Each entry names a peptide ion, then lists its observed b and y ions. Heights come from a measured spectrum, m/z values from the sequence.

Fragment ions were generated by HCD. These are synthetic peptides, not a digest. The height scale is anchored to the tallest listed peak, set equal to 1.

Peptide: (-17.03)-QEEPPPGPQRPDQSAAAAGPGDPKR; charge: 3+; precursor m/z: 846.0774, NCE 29
picco 175.119: 0.14 = y1
picco 241.082: 0.08 = b2
picco 335.188: 0.20 = y6²⁺
picco 363.698: 0.18 = y7²⁺
picco 370.124: 0.12 = b3
picco 399.217: 0.12 = y8²⁺
picco 400.267: 0.92 = y3
picco 434.735: 0.12 = y9²⁺
picco 467.177: 0.39 = b4
picco 470.254: 0.08 = y10²⁺
picco 505.773: 0.04 = y11²⁺
picco 564.230: 0.06 = b5
picco 572.315: 0.04 = y5
picco 661.283: 0.04 = b6
picco 669.368: 0.39 = y6
picco 718.304: 0.04 = b7
picco 719.358: 0.04 = y15²⁺
picco 720.331: 0.08 = b13²⁺
picco 726.389: 0.61 = y7
picco 763.847: 0.14 = b14²⁺
picco 797.426: 0.55 = y8
picco 834.884: 0.06 = b16²⁺
picco 868.464: 0.31 = y9
picco 909.964: 0.24 = y18²⁺
picco 938.475: 0.27 = y19²⁺
picco 939.501: 0.33 = y10
picco 987.001: 1.00 = y20²⁺
picco 1010.538: 0.08 = y11
picco 1035.527: 0.78 = y21²⁺
picco 1084.054: 0.14 = y22²⁺
picco 1097.570: 0.08 = y12
picco 1099.517: 0.10 = b10
picco 1225.628: 0.04 = y13
picco 1311.596: 0.08 = b12
picco 1439.655: 0.04 = b13
picco 1526.687: 0.04 = b14
picco 1597.724: 0.04 = b15
picco 1668.761: 0.02 = b16

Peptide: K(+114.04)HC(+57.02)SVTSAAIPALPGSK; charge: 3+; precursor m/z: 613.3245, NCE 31
picco 147.113: 0.04 = y1
picco 234.145: 0.02 = y2
picco 335.200: 0.32 = y7²⁺
picco 380.204: 0.03 = b2
picco 388.219: 0.57 = y4
picco 391.742: 0.02 = y8²⁺
picco 414.195: 0.04 = b6²⁺
picco 457.711: 0.05 = b7²⁺
picco 493.230: 0.16 = b8²⁺
picco 501.303: 0.10 = y5
picco 528.748: 0.22 = b9²⁺
picco 540.235: 0.02 = b3
picco 572.340: 0.07 = y6
picco 585.290: 0.02 = b10²⁺
picco 669.393: 1.00 = y7
picco 726.335: 0.08 = b5
picco 782.477: 0.06 = y8
picco 827.383: 0.04 = b6
picco 853.514: 0.05 = y9
picco 914.415: 0.02 = b7
picco 985.452: 0.07 = b8
picco 1056.489: 0.29 = b9
picco 1169.573: 0.05 = b10

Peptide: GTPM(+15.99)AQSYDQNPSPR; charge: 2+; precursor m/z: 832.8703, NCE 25
picco 272.172: 0.03 = y2
picco 456.257: 0.08 = y4
picco 474.202: 0.01 = b5
picco 570.299: 0.03 = y5
picco 602.260: 0.02 = b6
picco 698.358: 0.04 = y6
picco 753.836: 1.00 = y13²⁺
picco 813.385: 0.05 = y7
picco 976.448: 0.05 = y8
picco 1063.480: 0.12 = y9
picco 1191.539: 0.06 = y10
picco 1209.484: 0.02 = b11
picco 1262.576: 0.07 = y11
picco 1409.611: 0.02 = y12

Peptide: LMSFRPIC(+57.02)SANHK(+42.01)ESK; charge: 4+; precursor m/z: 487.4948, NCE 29
picco 147.113: 0.07 = y1
picco 234.145: 0.16 = y2
picco 245.132: 0.06 = b2
picco 335.680: 0.06 = y5²⁺
picco 363.187: 0.02 = y3
picco 392.701: 0.02 = y6²⁺
picco 428.220: 0.02 = y7²⁺
picco 490.249: 0.02 = y12³⁺
picco 533.293: 0.08 = y4
picco 539.272: 0.03 = y13³⁺
picco 551.751: 0.02 = y9²⁺
picco 568.283: 1.00 = y14³⁺
picco 611.963: 0.39 = y15³⁺
picco 656.819: 0.04 = y11²⁺
picco 670.352: 0.08 = y5
picco 734.870: 0.03 = y12²⁺
picco 784.395: 0.08 = y6
picco 808.404: 0.04 = y13²⁺
picco 851.920: 0.10 = y14²⁺
picco 855.432: 0.03 = y7
picco 857.414: 0.03 = b14²⁺
picco 942.464: 0.05 = y8

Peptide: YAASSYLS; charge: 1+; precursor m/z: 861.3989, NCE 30
picco 219.134: 0.18 = y2
picco 235.108: 1.00 = b2
picco 306.145: 0.72 = b3
picco 382.197: 0.08 = y3
picco 393.177: 0.33 = b4
picco 480.209: 0.36 = b5
picco 643.272: 0.21 = b6
picco 756.356: 0.12 = b7

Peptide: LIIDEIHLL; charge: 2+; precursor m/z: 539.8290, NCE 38
picco 132.102: 0.02 = y1
picco 227.175: 0.64 = b2
picco 245.186: 0.09 = y2
picco 340.259: 0.01 = b3
picco 382.245: 1.00 = y3
picco 495.329: 0.12 = y4
picco 584.329: 0.05 = b5
picco 624.372: 0.10 = y5
picco 739.398: 0.27 = y6
picco 834.472: 0.06 = b7
picco 852.483: 0.27 = y7
picco 965.567: 0.03 = y8

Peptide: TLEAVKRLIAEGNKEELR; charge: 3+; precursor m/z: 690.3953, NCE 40
picco 175.119: 1.00 = y1
picco 215.139: 0.62 = b2
picco 288.203: 0.46 = y2
picco 344.182: 0.10 = b3
picco 415.219: 0.06 = b4
picco 417.246: 0.22 = y3
picco 423.227: 0.03 = y7²⁺
picco 523.267: 0.05 = y9²⁺
picco 546.288: 0.29 = y4
picco 674.383: 0.11 = y5
picco 714.402: 0.09 = y12²⁺
picco 778.449: 0.15 = y13²⁺
picco 788.426: 0.08 = y6
picco 827.984: 0.18 = y14²⁺
picco 845.448: 0.28 = y7
picco 863.502: 0.47 = y15²⁺
picco 928.023: 0.83 = y16²⁺
picco 974.490: 0.13 = y8
picco 1045.527: 0.25 = y9
picco 1158.611: 0.11 = y10
picco 1271.695: 0.10 = y11

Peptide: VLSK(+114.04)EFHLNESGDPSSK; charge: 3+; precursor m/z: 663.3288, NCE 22
picco 213.160: 0.18 = b2
picco 300.192: 0.02 = b3
picco 418.230: 0.32 = y4
picco 478.253: 0.02 = b7²⁺
picco 517.243: 0.01 = y10²⁺
picco 534.795: 0.03 = b8²⁺
picco 542.330: 0.01 = b4
picco 585.773: 0.03 = y11²⁺
picco 590.278: 0.02 = y6
picco 591.817: 0.02 = b9²⁺
picco 656.338: 0.06 = b10²⁺
picco 659.307: 0.10 = y12²⁺
picco 671.372: 0.03 = b5
picco 677.310: 0.04 = y7
picco 699.854: 0.02 = b11²⁺
picco 723.828: 0.07 = y13²⁺
picco 785.878: 0.33 = b13²⁺
picco 806.353: 0.03 = y8
picco 818.441: 0.01 = b6
picco 844.897: 0.10 = y14²⁺
picco 888.413: 1.00 = y15²⁺
picco 920.396: 0.04 = y9
picco 944.955: 0.12 = y16²⁺
picco 955.500: 0.01 = b7
picco 1033.480: 0.02 = y10

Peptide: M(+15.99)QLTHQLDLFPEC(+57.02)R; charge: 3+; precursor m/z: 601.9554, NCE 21
picco 175.119: 0.01 = y1
picco 276.101: 0.06 = b2
picco 281.126: 0.30 = y4²⁺
picco 335.150: 0.03 = y2
picco 354.660: 0.13 = y5²⁺
picco 378.179: 0.08 = b6²⁺
picco 389.185: 0.03 = b3
picco 411.202: 0.01 = y6²⁺
picco 434.721: 0.08 = b7²⁺
picco 464.192: 0.02 = y3
picco 492.234: 0.35 = b8²⁺
picco 548.776: 0.41 = b9²⁺
picco 561.245: 1.00 = y4
picco 589.287: 0.02 = y9²⁺
picco 622.311: 0.28 = b10²⁺
picco 627.292: 0.02 = b5
picco 657.817: 0.02 = y10²⁺
picco 670.837: 0.01 = b11²⁺
picco 708.313: 0.24 = y5
picco 755.350: 0.03 = b6
picco 764.882: 0.13 = y12²⁺
picco 821.397: 0.08 = y6
picco 828.912: 0.02 = y13²⁺
picco 868.435: 0.01 = b7
picco 936.424: 0.08 = y7
picco 983.461: 0.07 = b8
picco 1049.508: 0.02 = y8
picco 1096.546: 0.15 = b9
picco 1243.614: 0.08 = b10

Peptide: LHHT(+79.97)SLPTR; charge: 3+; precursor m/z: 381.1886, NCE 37
picco 175.119: 0.40 = y1
picco 187.113: 0.15 = y3²⁺
picco 194.608: 0.02 = b3²⁺
picco 251.150: 0.18 = b2
picco 276.167: 0.22 = y2
picco 285.115: 0.04 = b4²⁺
picco 373.219: 1.00 = y3
picco 388.209: 0.15 = b3
picco 486.303: 0.07 = y4
picco 573.336: 0.14 = y5